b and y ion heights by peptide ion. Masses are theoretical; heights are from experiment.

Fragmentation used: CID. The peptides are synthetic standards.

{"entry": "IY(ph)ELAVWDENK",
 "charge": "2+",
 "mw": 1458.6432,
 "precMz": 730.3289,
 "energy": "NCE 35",
 "mass": [261.16, 357.12, 390.20, 395.69, 486.16, 487.75, 505.23, 552.27, 599.25, 670.28, 673.79, 691.30, 769.35, 790.37, 861.41, 955.43, 974.49, 1070.46, 1103.54, 1199.50, 1313.54, 1346.57],
 "abundance": [3, 21, 4, 1, 31, 2, 23, 2, 24, 31, 14, 100, 38, 45, 42, 14, 15, 5, 18, 3, 3, 3],
 "annotation": ["y2", "b2", "y3", "y6(2+)", "b3", "y8(2+)", "y4", "y9(2+)", "b4", "b5", "y10(2+)", "y5", "b6", "y6", "y7", "b7", "y8", "b8", "y9", "b9", "b10", "y10"]}

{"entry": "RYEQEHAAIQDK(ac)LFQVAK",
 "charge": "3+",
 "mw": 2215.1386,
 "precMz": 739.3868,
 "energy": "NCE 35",
 "mass": [218.15, 289.14, 317.22, 320.17, 353.22, 353.66, 422.19, 445.28, 449.21, 457.71, 493.23, 549.77, 577.27, 592.35, 613.80, 616.36, 671.31, 687.39, 705.43, 706.32, 756.37, 812.91, 820.44, 843.37, 875.53, 884.47, 886.44, 914.41, 948.99, 950.47, 985.45, 990.56, 1000.01, 1030.53, 1035.52, 1098.53, 1118.62, 1226.59, 1231.70, 1302.74, 1341.62, 1373.78],
 "abundance": [3, 1, 17, 3, 6, 3, 60, 29, 12, 51, 100, 33, 23, 38, 70, 11, 39, 24, 32, 39, 33, 72, 1, 26, 31, 16, 31, 23, 13, 65, 10, 39, 38, 10, 43, 11, 43, 4, 12, 19, 2, 11],
 "annotation": ["y2", "b4(2+)", "y3", "b2", "y6(2+)", "b5(2+)", "b6(2+)", "y4", "b3", "b7(2+)", "b8(2+)", "b9(2+)", "b4", "y5", "b10(2+)", "y10(2+)", "b11(2+)", "y12(2+)", "y6", "b5", "b12(2+)", "b13(2+)", "y14(2+)", "b6", "y7", "y15(2+)", "b14(2+)", "b7", "y16(2+)", "b15(2+)", "b8", "y8", "b16(2+)", "y17(2+)", "b17(2+)", "b9", "y9", "b10", "y10", "y11", "b11", "y12"]}

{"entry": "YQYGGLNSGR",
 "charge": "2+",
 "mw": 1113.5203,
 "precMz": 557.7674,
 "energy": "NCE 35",
 "mass": [232.14, 292.13, 319.17, 412.21, 433.22, 455.19, 476.24, 512.21, 546.30, 603.32, 660.34, 682.32, 823.41],
 "abundance": [1, 50, 3, 2, 7, 11, 3, 2, 3, 8, 34, 3, 100],
 "annotation": ["y2", "b2", "y3", "y8(2+)", "y4", "b3", "y9(2+)", "b4", "y5", "y6", "y7", "b6", "y8"]}

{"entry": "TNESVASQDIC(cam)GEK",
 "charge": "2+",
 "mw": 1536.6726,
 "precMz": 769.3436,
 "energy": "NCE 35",
 "mass": [333.18, 345.14, 432.17, 468.71, 493.21, 531.24, 602.28, 606.29, 661.80, 689.31, 721.32, 817.37, 849.38, 932.40, 936.41, 1007.45, 1045.48, 1106.51, 1193.55, 1205.51, 1322.59, 1391.57],
 "abundance": [7, 7, 4, 2, 22, 12, 10, 8, 6, 3, 22, 5, 18, 5, 64, 100, 9, 14, 17, 5, 6, 11],
 "annotation": ["y3", "b3", "b4", "y8(2+)", "y4", "b5", "b6", "y5", "y12(2+)", "b7", "y6", "b8", "y7", "b9", "y8", "y9", "b10", "y10", "y11", "b11", "y12", "b13"]}

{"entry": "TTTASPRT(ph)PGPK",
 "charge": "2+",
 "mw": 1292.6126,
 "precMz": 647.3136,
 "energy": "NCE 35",
 "mass": [244.17, 301.19, 398.24, 416.71, 460.22, 462.22, 495.74, 497.22, 546.27, 559.27, 574.26, 579.25, 596.79, 715.37, 735.35, 832.41, 896.39, 919.44, 990.48, 993.44, 1050.46, 1091.52],
 "abundance": [8, 4, 100, 2, 4, 1, 3, 15, 15, 2, 2, 1, 4, 2, 6, 12, 21, 6, 2, 3, 3, 2],
 "annotation": ["y2", "y3", "y4", "y7(2+)", "y8(2+)", "b5", "y9(2+)", "b9(2+)", "y10(2+)", "b6", "b11(2+)", "y5", "y11(2+)", "b7", "y6", "y7", "b8", "y8", "y9", "b9", "b10", "y10"]}

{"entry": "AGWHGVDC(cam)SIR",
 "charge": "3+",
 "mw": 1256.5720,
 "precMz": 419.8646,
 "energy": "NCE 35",
 "mass": [129.07, 175.12, 226.61, 268.14, 288.20, 304.65, 315.15, 325.65, 362.16, 375.24, 403.69, 442.18, 452.20, 472.22, 485.70, 509.23, 535.27, 542.24, 565.26, 593.77, 608.29, 650.29, 723.32, 806.38, 883.35],
 "abundance": [14, 22, 4, 17, 24, 13, 3, 37, 58, 85, 28, 45, 9, 10, 6, 7, 51, 3, 94, 100, 24, 35, 13, 6, 2],
 "annotation": ["b2", "y1", "b4(2+)", "y4(2+)", "y2", "b6(2+)", "b3", "y5(2+)", "b7(2+)", "y3", "y7(2+)", "b8(2+)", "b4", "y8(2+)", "b9(2+)", "b5", "y4", "b10(2+)", "y9(2+)", "y10(2+)", "b6", "y5", "b7", "y7", "b8"]}

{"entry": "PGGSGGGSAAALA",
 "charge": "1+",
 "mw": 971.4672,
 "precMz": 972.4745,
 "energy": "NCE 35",
 "mass": [356.16, 413.18, 470.20, 557.23, 628.27, 699.31, 770.34, 818.40, 875.42, 883.43],
 "abundance": [1, 1, 4, 6, 8, 19, 35, 5, 3, 100],
 "annotation": ["b5", "b6", "b7", "b8", "b9", "b10", "b11", "y11", "y12", "b12"]}

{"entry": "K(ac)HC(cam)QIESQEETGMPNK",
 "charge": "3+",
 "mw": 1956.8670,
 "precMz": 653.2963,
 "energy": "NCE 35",
 "mass": [261.16, 355.18, 358.21, 419.70, 453.21, 463.21, 489.25, 517.23, 527.24, 546.27, 560.75, 591.76, 596.26, 625.27, 647.32, 706.81, 709.35, 735.32, 776.36, 800.84, 838.39, 849.37, 905.40, 906.39, 925.42, 1053.48, 1120.49],
 "abundance": [2, 2, 47, 5, 2, 3, 12, 2, 11, 15, 6, 18, 4, 4, 9, 14, 5, 23, 13, 100, 11, 3, 11, 23, 3, 2, 3],
 "annotation": ["y2", "b5(2+)", "y3", "b6(2+)", "y8(2+)", "b7(2+)", "y4", "y9(2+)", "b8(2+)", "y5", "y10(2+)", "b9(2+)", "b4", "y11(2+)", "y6", "b11(2+)", "b5", "b12(2+)", "y7", "b13(2+)", "b6", "b14(2+)", "y8", "b15(2+)", "b7", "b8", "y10"]}

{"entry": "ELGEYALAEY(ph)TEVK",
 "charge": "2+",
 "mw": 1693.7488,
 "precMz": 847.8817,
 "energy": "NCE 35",
 "mass": [246.18, 300.16, 375.22, 429.20, 476.27, 516.74, 592.26, 633.79, 663.30, 698.31, 719.30, 726.82, 776.38, 783.36, 919.38, 976.46, 1032.46, 1103.50, 1219.49, 1266.57, 1320.54, 1395.61, 1449.58, 1452.63, 1548.65],
 "abundance": [1, 1, 2, 3, 7, 2, 4, 6, 12, 3, 36, 9, 25, 5, 100, 8, 51, 44, 4, 25, 2, 1, 3, 6, 7],
 "annotation": ["y2", "b3", "y3", "b4", "y4", "y8(2+)", "b5", "y10(2+)", "b6", "y11(2+)", "y5", "y12(2+)", "b7", "y13(2+)", "y7", "b9", "y8", "y9", "b10", "y10", "b11", "y11", "b12", "y12", "b13"]}

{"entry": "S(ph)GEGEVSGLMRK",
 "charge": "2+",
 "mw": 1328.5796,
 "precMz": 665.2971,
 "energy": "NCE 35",
 "mass": [225.03, 303.21, 354.07, 395.73, 411.09, 434.25, 460.26, 488.77, 540.13, 547.34, 553.29, 581.80, 592.24, 604.36, 639.20, 691.39, 726.23, 790.46, 896.34, 919.50, 976.52, 1183.48],
 "abundance": [3, 6, 5, 5, 1, 11, 3, 75, 6, 4, 29, 100, 5, 19, 6, 41, 1, 29, 3, 4, 17, 7],
 "annotation": ["b2", "y2", "b3", "y7(2+)", "b4", "y3", "y8(2+)", "y9(2+)", "b5", "y4", "y10(2+)", "y11(2+)", "b11(2+)", "y5", "b6", "y6", "b7", "y7", "b9", "y8", "y9", "b11"]}

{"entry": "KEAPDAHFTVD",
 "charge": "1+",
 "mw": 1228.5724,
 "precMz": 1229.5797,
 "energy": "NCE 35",
 "mass": [541.26, 612.30, 618.29, 689.33, 749.36, 896.43, 901.41, 972.44, 997.47, 1096.54, 1101.48],
 "abundance": [3, 4, 6, 14, 18, 38, 17, 26, 20, 100, 8],
 "annotation": ["b5", "b6", "y5", "y6", "b7", "b8", "y8", "y9", "b9", "b10", "y10"]}

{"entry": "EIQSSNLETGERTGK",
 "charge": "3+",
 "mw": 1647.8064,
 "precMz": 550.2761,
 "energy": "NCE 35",
 "mass": [243.13, 374.70, 439.22, 458.22, 495.76, 596.30, 639.82, 703.85],
 "abundance": [2, 3, 3, 6, 5, 43, 100, 42],
 "annotation": ["b2", "y7(2+)", "y8(2+)", "b4", "y9(2+)", "y11(2+)", "y12(2+)", "y13(2+)"]}

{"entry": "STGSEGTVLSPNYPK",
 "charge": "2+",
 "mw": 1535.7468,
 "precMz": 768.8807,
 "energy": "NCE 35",
 "mass": [244.17, 407.23, 462.18, 618.32, 620.25, 674.84, 705.36, 719.32, 725.36, 818.44, 832.40, 917.51, 919.44, 1018.56, 1075.58, 1130.53, 1204.62, 1293.60],
 "abundance": [3, 2, 2, 100, 4, 3, 24, 7, 2, 31, 6, 8, 42, 3, 12, 2, 3, 8],
 "annotation": ["y2", "y3", "b5", "y5", "b7", "y13(2+)", "y6", "b8", "y14(2+)", "y7", "b9", "y8", "b10", "y9", "y10", "b12", "y11", "b13"]}

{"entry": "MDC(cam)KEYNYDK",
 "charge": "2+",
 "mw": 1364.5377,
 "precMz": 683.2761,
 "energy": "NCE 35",
 "mass": [247.07, 262.14, 407.11, 425.20, 480.23, 535.20, 539.25, 552.71, 560.24, 610.22, 617.76, 664.24, 702.31, 827.31, 831.35, 941.35, 959.45, 1104.41, 1119.48, 1219.44, 1234.50],
 "abundance": [1, 4, 7, 5, 1, 2, 6, 4, 100, 1, 13, 7, 15, 4, 23, 3, 9, 3, 4, 8, 3],
 "annotation": ["b2", "y2", "b3", "y3", "y7(2+)", "b4", "y4", "b8(2+)", "y8(2+)", "b9(2+)", "y9(2+)", "b5", "y5", "b6", "y6", "b7", "y7", "b8", "y8", "b9", "y9"]}